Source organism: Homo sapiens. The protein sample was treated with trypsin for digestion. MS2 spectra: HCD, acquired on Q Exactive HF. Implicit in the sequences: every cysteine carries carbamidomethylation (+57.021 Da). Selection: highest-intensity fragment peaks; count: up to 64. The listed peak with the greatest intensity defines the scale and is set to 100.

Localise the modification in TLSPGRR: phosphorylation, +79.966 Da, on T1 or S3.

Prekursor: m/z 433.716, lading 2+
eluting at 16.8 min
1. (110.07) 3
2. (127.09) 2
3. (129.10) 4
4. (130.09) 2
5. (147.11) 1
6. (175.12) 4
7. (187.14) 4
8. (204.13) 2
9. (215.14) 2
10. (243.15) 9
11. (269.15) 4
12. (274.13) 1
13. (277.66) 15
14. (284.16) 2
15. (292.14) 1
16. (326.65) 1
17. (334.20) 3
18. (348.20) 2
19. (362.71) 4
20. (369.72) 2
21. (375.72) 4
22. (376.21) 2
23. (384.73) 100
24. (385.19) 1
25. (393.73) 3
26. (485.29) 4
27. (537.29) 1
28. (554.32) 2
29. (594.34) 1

A fit to b2 at 215.14 and y5^2+ at 326.65 is obtained with S3 and not with T1. S3 is the modified position, so the peptide reads TLS(ph)PGRR.

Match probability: 99%
Annotation: 175.12 y1; 187.14 a2; 215.14 b2; 243.15 y4^2+; 277.66 y5-H3PO4^2+; 284.16 b3-H3PO4; 326.65 y5^2+; 334.20 y6-H3PO4^2+; 384.73 p-H3PO4^2+; 485.29 y4; 554.32 y5-H3PO4; 594.34 b6-H3PO4